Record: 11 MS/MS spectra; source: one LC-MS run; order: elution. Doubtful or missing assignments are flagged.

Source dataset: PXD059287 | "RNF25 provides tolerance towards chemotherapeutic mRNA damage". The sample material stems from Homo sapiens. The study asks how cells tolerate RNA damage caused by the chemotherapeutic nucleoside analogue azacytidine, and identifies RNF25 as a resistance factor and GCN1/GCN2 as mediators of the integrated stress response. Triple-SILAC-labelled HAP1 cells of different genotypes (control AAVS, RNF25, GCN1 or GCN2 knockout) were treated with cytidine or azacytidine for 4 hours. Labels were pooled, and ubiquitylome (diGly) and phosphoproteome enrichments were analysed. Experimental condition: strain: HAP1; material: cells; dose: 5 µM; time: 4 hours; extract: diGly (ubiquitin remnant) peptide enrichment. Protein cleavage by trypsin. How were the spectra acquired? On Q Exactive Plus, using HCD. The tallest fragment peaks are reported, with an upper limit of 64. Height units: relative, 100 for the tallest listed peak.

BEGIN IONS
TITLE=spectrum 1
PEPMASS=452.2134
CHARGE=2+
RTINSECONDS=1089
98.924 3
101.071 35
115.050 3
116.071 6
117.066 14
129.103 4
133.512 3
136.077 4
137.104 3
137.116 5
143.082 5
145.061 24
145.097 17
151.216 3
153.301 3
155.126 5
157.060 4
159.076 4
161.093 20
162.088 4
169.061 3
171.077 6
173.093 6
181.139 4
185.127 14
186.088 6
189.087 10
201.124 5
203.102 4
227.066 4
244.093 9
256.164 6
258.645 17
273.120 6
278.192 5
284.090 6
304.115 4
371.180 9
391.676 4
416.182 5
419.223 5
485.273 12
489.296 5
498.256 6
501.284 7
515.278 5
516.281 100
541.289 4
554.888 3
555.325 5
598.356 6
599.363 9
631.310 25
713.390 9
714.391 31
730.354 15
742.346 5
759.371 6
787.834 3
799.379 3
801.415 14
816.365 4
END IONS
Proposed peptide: SGQDPYAR[Label:13C(6)15N(4)] 99%
Calculated mass: 902.4122 Da | Protein: Polypeptide N-acetylgalactosaminyltransferase 2 (GALNT2, Q10471) | Position in protein: 94-101
Peaks accounted for: imm Q = 101.071 | a2 = 117.066 | imm Y = 136.077 | b2 = 145.061 | y1 = 185.127 | internal GQ = 186.088 | internal QD = 244.093 | y2 = 256.164 | y4++ = 258.645 | b3 = 273.120 | y6-H2O++ = 371.180 | y4 = 516.281 | y5 = 631.310 | y6-NH3 = 742.346 | y6 = 759.371

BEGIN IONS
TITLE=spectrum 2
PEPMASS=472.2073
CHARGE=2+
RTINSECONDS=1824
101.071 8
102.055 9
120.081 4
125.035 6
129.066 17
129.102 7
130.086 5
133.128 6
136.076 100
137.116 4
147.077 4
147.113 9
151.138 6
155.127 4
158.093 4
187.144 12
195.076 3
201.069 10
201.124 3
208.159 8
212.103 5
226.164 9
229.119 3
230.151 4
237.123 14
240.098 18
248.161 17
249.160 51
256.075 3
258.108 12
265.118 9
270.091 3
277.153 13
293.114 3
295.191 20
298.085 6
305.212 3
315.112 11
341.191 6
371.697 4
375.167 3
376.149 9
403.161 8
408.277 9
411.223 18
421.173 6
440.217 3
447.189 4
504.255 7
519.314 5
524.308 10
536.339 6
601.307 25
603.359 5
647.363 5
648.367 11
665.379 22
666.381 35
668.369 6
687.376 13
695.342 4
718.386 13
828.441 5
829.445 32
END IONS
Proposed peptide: NC[+125.0477]PYDAK[+8.0142] 85%; else none of these 15%
Protein: Zinc finger CCCH-type antiviral protein 1 (ZC3HAV1, Q7Z2W4) | Position in protein: 830-836
Peaks accounted for: imm Y = 136.076 | y1-H2O = 137.116 | y1 = 155.127 | y2 = 226.164 | a2 = 315.112 | y3 = 341.191 | internal PYD = 376.149 | internal PYDA = 447.189 | y4 = 504.255 | y5 = 601.307

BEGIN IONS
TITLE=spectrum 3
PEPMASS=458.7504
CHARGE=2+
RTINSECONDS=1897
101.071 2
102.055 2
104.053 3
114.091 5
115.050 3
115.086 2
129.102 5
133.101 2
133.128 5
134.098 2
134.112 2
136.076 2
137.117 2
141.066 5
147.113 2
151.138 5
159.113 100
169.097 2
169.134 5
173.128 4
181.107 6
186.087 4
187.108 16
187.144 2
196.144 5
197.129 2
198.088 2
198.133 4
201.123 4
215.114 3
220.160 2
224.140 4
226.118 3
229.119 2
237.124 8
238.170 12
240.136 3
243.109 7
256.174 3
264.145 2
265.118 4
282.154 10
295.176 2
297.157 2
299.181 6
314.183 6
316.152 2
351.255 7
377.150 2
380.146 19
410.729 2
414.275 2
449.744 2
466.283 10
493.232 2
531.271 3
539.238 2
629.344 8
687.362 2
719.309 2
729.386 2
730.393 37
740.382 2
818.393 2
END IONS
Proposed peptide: SVTYDLSK[Label:2H(4)] 99%
Calculated mass: 915.4851 Da | Protein: Zinc finger CCHC domain-containing protein 8 (ZCCHC8, Q6NZY4) | Position in protein: 356-363
Peaks accounted for: y1-H2O = 133.128 | y1-NH3 = 134.112 | imm Y = 136.076 | y1 = 151.138 | a2 = 159.113 | b2-H2O = 169.097 | internal VT-CO = 173.128 | b2 = 187.108 | internal VT = 201.123 | y2-H2O = 220.160 | internal DL = 229.119 | internal TY-CO = 237.124 | y2 = 238.170 | internal TY = 265.118 | internal DLS = 316.152 | y3 = 351.255 | internal TYD = 380.146 | parent-H2O++ = 449.744 | y4 = 466.283 | internal TYDL = 493.232 | y5 = 629.344 | y6 = 730.393

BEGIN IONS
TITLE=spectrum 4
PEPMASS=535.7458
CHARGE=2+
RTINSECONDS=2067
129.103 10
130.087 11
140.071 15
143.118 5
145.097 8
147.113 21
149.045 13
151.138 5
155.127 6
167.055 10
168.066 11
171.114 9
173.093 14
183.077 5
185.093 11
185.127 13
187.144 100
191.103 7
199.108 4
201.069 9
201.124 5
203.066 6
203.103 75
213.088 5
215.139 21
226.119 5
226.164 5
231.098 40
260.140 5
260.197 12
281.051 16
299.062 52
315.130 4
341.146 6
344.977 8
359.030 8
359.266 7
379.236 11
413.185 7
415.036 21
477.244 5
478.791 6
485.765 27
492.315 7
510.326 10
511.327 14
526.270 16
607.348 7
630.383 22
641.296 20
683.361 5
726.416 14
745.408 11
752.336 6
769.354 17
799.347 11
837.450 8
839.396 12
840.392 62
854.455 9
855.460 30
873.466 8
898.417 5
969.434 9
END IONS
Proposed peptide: TEAQDLC[+125.0477]R[+10.0083] 90%
Protein: 182 kDa tankyrase-1-binding protein (TNKS1BP1, Q9C0C2) | Position in protein: 663-670
Peaks accounted for: y1 = 185.127 | a2 = 203.103 | b2-H2O = 213.088 | b2 = 231.098 | internal AQD = 315.130 | y2 = 413.185 | y3 = 526.270 | y4 = 641.296 | y5 = 769.354 | y6 = 840.392 | y7 = 969.434

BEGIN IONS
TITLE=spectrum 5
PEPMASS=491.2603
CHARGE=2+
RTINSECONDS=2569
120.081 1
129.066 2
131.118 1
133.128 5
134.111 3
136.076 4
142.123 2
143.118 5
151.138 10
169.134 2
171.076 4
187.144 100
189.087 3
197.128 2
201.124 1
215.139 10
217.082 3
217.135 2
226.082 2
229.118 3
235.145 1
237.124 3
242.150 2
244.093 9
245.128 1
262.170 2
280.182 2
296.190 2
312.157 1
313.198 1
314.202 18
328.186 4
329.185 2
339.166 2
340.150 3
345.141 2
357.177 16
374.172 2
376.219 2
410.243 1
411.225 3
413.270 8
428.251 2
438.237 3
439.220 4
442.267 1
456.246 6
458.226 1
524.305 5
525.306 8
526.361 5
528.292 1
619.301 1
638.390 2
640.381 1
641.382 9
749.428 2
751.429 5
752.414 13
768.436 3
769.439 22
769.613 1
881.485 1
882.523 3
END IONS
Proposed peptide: TDQLPFEK[Label:2H(4)] 65%; else none of these 35%
Peaks accounted for: imm F = 120.081 | y1-H2O = 133.128 | y1-NH3 = 134.111 | y1 = 151.138 | a2 = 189.087 | b2 = 217.082 | y2-H2O = 262.170 | y2 = 280.182 | b3 = 345.141 | b4 = 458.226 | y4 = 524.305

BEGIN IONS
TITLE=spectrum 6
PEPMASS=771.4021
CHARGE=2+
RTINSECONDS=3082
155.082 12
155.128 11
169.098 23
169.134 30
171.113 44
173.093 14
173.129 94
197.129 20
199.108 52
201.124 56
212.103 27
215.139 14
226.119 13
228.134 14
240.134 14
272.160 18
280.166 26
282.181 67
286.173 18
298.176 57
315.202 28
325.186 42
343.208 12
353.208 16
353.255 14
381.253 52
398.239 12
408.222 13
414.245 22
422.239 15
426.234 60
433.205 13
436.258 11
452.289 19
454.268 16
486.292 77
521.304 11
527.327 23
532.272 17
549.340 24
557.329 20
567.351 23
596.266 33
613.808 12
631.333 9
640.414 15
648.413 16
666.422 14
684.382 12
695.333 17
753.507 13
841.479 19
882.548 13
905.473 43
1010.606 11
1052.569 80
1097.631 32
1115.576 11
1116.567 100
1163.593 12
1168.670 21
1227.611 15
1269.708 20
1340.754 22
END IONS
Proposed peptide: TPVQPNPIVYM[Oxidation]MK[Label:13C(6)15N(2)] 80%; else TPVQPNPIVYMM[Oxidation]K[Label:13C(6)15N(2)] 15%
The doubt is over which residue is modified.
Protein: NADH dehydrogenase [ubiquinone] 1 beta subcomplex subunit 10 (NDUFB10, O96000) | Position in protein: 17-29
Peaks accounted for, taking the likeliest candidate: y1 = 155.128 | a2 = 171.113 | b2 = 199.108 | b3-H2O = 280.166 | b3 = 298.176 | internal PVQ = 325.186 | a4 = 398.239 | b4-H2O = 408.222 | internal PVQP = 422.239 | b4 = 426.234 | y3 = 433.205 | y4-CH4SO = 532.272 | y4 = 596.266 | y5-CH4SO = 631.333 | y5 = 695.333 | y7-CH4SO = 841.479 | y7 = 905.473 | y9-CH4SO = 1052.569 | y9 = 1116.567 | y10-NH3 = 1227.611

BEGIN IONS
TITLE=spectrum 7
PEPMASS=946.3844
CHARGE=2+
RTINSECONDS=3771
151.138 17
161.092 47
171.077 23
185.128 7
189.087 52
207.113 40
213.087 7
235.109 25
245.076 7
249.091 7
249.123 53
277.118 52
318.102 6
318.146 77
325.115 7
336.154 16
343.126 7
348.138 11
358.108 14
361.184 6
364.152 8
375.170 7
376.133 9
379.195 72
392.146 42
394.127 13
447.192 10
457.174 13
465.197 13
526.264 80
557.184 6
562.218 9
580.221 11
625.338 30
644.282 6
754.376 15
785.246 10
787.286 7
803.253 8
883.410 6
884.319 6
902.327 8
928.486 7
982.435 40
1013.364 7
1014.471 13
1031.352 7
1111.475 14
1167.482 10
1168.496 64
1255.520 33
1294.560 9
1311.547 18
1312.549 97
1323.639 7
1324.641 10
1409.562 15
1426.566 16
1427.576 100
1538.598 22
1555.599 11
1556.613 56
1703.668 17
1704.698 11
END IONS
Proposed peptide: TSFEDGSGEC[+125.0477]EVFC[+125.0477]K[+4.0251] 90%
Protein: Heat shock 70 kDa protein 4L (HSPA4L, O95757) | Position in protein: 408-422
Peaks accounted for: y1 = 151.138 | a2 = 161.092 | b2-H2O = 171.077 | b2 = 189.087 | internal SF-CO = 207.113 | internal SF = 235.109 | internal ED = 245.076 | internal FE-CO = 249.123 | internal FE = 277.118 | b3-H2O = 318.146 | b3 = 336.154 | internal FC[+125.0477]-CO = 348.138 | internal EC[+125.0477] = 358.108 | y2-H2O = 361.184 | internal SFE = 364.152 | internal FC[+125.0477] = 376.133 | y2 = 379.195 | internal FED = 392.146 | b4-H2O = 447.192 | internal C[+125.0477]EV = 457.174 | b4 = 465.197 | y3 = 526.264 | b5-H2O = 562.218 | b5 = 580.221 | y4 = 625.338 | y5 = 754.376 | y6 = 982.435 | y7 = 1111.475 | y8 = 1168.496 | y9 = 1255.520 | y10 = 1312.549 | y11-H2O = 1409.562 | y11 = 1427.576 | y12-H2O = 1538.598 | y12 = 1556.613 | y13 = 1703.668

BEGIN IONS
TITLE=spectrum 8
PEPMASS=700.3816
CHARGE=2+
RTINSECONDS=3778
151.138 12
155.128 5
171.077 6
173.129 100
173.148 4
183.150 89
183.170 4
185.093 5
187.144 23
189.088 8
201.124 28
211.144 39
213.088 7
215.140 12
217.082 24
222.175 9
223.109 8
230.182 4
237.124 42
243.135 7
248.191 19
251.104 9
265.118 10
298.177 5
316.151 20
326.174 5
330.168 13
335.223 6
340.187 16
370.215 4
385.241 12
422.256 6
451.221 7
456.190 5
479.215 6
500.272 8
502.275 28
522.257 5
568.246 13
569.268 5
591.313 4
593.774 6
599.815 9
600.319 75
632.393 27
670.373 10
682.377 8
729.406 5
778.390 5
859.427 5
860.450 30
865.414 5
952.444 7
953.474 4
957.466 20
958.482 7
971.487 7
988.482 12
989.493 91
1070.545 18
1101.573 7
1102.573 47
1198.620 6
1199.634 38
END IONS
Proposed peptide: SIPLEC[+125.0477]PLSSPK[+4.0251] 90%
Protein: A-kinase anchor protein 1, mitochondrial (AKAP1, Q92667) | Position in protein: 142-153
Peaks accounted for: y1 = 151.138 | a2 = 173.129 | internal IP-CO = 183.150 | internal SP = 185.093 | b2 = 201.124 | internal IP = 211.144 | internal LE-CO = 215.140 | y2-H2O = 230.182 | internal LE = 243.135 | y2 = 248.191 | b3 = 298.177 | y3 = 335.223 | internal PLE = 340.187 | y4 = 422.256 | internal PLEC[+125.0477] = 568.246 | y10-H2O++ = 591.313 | y10++ = 600.319 | y6 = 632.393 | y7 = 860.450 | b7 = 865.414 | y8-H2O = 971.487 | y8 = 989.493 | y9 = 1102.573 | y10 = 1199.634

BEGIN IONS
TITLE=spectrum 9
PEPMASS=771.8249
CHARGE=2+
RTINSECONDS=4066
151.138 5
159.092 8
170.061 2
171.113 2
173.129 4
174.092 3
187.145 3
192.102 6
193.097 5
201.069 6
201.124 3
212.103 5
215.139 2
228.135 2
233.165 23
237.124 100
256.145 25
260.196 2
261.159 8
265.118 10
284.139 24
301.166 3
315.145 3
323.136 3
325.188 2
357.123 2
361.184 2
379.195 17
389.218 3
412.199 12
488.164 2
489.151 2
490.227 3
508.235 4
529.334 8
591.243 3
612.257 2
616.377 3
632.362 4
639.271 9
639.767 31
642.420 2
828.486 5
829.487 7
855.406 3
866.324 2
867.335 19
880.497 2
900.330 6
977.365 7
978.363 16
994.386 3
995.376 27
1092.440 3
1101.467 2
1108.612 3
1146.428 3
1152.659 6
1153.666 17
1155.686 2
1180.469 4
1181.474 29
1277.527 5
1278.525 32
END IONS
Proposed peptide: TYPWQC[+125.0477]MEC[+125.0477]K[+4.0251] 90%
Protein: PHD finger protein 10 (PHF10, Q8WUB8) | Position in protein: 425-434
Peaks accounted for: y1 = 151.138 | imm W = 159.092 | a2 = 237.124 | internal PW-CO = 256.145 | b2 = 265.118 | internal PW = 284.139 | internal WQ = 315.145 | internal QC[+125.0477] = 357.123 | y2-H2O = 361.184 | y2 = 379.195 | internal PWQ = 412.199 | internal QC[+125.0477]M = 488.164 | internal C[+125.0477]ME = 489.151 | y3-H2O = 490.227 | y3 = 508.235 | y7++ = 591.243 | y8++ = 639.767 | y5 = 867.335 | y6-NH3 = 978.363 | b8-H2O = 1146.428 | y7 = 1181.474 | y8 = 1278.525

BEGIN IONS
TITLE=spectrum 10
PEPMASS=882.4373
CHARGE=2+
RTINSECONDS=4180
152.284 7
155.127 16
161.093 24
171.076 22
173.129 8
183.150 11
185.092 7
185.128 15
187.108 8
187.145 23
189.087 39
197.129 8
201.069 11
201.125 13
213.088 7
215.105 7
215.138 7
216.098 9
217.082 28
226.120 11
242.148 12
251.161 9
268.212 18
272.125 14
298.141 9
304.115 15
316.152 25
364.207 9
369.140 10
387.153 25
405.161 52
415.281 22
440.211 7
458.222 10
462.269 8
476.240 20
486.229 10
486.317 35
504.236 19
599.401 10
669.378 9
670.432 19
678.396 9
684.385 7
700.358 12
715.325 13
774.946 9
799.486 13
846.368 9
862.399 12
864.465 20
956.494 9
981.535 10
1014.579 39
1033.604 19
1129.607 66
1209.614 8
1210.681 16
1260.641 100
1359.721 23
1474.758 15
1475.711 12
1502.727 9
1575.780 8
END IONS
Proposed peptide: TSTDVMDSQEALAFLK[Label:13C(6)15N(2)] 99%
Calculated mass: 1762.8539 Da | Protein: Schlafen family member 5 (SLFN5, Q08AF3) | Position in protein: 123-138
Peaks accounted for: y1 = 155.127 | a2 = 161.093 | b2-H2O = 171.076 | internal AL = 185.128 | internal DV-CO = 187.108 | b2 = 189.087 | internal DV = 215.105 | internal SQ = 216.098 | internal TD = 217.082 | y2 = 268.212 | b3-H2O = 272.125 | internal TDV-H2O = 298.141 | internal STD = 304.115 | internal TDV = 316.152 | b4-H2O = 387.153 | b4 = 405.161 | y3 = 415.281 | a5 = 476.240 | y4 = 486.317 | b5 = 504.236 | y5 = 599.401 | y6 = 670.432 | y7 = 799.486 | y9 = 1014.579 | y10 = 1129.607 | y11 = 1260.641 | y12 = 1359.721 | y13 = 1474.758 | y14 = 1575.780

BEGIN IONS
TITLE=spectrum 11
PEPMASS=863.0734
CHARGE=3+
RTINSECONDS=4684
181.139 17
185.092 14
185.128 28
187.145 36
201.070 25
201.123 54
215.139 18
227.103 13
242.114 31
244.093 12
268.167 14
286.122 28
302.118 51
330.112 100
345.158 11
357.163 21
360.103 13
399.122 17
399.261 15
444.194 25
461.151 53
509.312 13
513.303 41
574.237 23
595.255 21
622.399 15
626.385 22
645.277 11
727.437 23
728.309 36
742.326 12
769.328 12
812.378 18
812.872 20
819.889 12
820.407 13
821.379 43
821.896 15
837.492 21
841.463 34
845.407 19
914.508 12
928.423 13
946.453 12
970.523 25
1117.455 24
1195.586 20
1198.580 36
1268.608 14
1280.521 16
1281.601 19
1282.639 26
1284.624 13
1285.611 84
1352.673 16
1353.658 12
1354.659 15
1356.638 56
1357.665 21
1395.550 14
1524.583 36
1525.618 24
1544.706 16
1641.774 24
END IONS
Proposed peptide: TC[+125.0477]MIATISPGMASC[+125.0477]ENTLNTLR[+10.0083] 90%
Protein: Kinesin-like protein KIF2A (KIF2A, O00139) | Position in protein: 524-545
Peaks accounted for: internal SP = 185.092 | y1 = 185.128 | internal TI-CO = 187.145 | internal IS = 201.123 | internal TI = 215.139 | internal SPG = 242.114 | internal EN = 244.093 | internal PGM = 286.122 | a2 = 302.118 | b2 = 330.112 | internal PGMA = 357.163 | internal C[+125.0477]M = 360.103 | y3 = 399.261 | internal PGMAS = 444.194 | b3 = 461.151 | y4 = 513.303 | b4 = 574.237 | y5 = 626.385 | b5 = 645.277 | y6 = 727.437 | b6-H2O = 728.309 | y14-H2O++ = 812.378 | y14-NH3++ = 812.872 | y14++ = 821.379 | b8-H2O = 928.423 | b8 = 946.453 | y8 = 970.523 | y9 = 1198.580 | y10 = 1285.611 | y11 = 1356.638 | y13 = 1544.706 | y14 = 1641.774